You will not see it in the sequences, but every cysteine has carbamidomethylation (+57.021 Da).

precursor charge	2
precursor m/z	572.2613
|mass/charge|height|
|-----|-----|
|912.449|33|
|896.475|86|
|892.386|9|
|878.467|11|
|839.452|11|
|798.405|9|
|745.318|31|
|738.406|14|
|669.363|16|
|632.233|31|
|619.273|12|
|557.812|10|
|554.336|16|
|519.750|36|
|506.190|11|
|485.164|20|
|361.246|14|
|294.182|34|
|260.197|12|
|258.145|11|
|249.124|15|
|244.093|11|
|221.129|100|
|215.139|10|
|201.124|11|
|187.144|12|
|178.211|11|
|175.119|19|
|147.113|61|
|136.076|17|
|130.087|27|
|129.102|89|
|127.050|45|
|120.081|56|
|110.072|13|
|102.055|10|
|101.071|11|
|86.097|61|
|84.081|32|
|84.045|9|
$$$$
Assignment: not identified
Precursor neutral mass: 1142.508 Da

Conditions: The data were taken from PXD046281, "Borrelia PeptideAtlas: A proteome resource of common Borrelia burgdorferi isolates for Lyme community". Species sampled: Borreliella burgdorferi. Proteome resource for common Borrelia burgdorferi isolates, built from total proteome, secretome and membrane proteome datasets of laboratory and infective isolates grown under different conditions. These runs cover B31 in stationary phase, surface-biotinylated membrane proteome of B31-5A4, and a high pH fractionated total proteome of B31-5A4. Sample details: run type: fraction series; strain: B31-5A4; extract: total proteome, high pH reversed-phase fractionation; fraction: fraction 11.